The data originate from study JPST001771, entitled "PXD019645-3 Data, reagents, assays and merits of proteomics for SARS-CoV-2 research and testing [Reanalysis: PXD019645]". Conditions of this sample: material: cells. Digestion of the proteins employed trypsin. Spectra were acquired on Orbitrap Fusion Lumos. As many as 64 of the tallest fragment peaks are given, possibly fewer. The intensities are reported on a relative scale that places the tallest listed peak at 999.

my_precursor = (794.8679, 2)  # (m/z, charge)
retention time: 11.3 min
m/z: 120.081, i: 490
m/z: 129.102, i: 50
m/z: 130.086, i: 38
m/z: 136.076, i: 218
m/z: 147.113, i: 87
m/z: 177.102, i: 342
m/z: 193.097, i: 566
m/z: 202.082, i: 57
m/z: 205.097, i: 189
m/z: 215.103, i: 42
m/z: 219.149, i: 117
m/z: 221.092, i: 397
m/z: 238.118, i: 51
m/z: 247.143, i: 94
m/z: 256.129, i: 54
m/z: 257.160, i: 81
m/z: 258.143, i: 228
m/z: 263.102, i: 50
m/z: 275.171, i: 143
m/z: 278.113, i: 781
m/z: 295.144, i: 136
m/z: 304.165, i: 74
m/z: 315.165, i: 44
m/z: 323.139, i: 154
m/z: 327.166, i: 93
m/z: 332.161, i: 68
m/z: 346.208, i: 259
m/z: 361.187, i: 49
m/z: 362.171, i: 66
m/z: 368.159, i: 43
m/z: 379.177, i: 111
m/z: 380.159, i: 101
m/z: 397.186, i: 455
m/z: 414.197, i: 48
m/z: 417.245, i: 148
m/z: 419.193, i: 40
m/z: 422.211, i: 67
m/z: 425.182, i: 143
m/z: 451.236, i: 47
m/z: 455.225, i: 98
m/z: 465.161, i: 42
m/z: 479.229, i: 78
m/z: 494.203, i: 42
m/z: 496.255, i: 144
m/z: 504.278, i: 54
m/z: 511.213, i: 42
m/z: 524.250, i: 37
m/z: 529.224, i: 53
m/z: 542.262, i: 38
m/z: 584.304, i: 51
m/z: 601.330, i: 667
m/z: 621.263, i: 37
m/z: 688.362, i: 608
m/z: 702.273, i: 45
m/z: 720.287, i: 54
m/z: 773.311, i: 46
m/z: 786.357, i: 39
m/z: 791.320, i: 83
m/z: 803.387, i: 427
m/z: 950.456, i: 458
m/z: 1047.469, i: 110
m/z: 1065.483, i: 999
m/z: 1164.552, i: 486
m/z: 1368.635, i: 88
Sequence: GYGFVDFDSPSAAQK
Est. probability: 99%
Modifications: none
Share of listed intensity explained: 87%
Cleavages seen: 13 of 14
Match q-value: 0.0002
Measured neutral mass: 1587.721 Da
Order not fixed by the main ion series: G1-Y2
Fragment matches: 120.08 (Imm-F), 129.10 (y1-H2O), 130.09 (y1-NH3), 136.08 (Imm-Y), 147.11 (y1), 177.10 (int(GF-CO)), 193.10 (a2), 205.10 (int(GF)), 215.10 (int(VD)), 219.15 (int(FV-CO)), 221.09 (b2), 238.12 (int(PSA-H2O)), 247.14 (int(FV)), 256.13 (int(PSA)), 257.16 (y2-H2O), 258.14 (y2-NH3), 263.10 (int(DF)), 275.17 (y2), 278.11 (b3), 304.17 (int(GFV)), 327.17 (int(PSAA)), 346.21 (y3), 362.17 (int(FVD)), 368.16 (int(YGF)), 397.19 (a4), 417.25 (y4), 419.19 (int(GFVD)), 425.18 (b4), 455.23 (int(PSAAQ)), 465.16 (int(DFDS)), 496.26 (a5), 504.28 (y5), 524.25 (b5), 584.30 (y6-NH3), 601.33 (y6), 621.26 (b6-H2O), 688.36 (y7), 803.39 (y8), 950.46 (y9), 1047.47 (y10-H2O), 1065.48 (y10), 1164.55 (y11), 1368.64 (y13)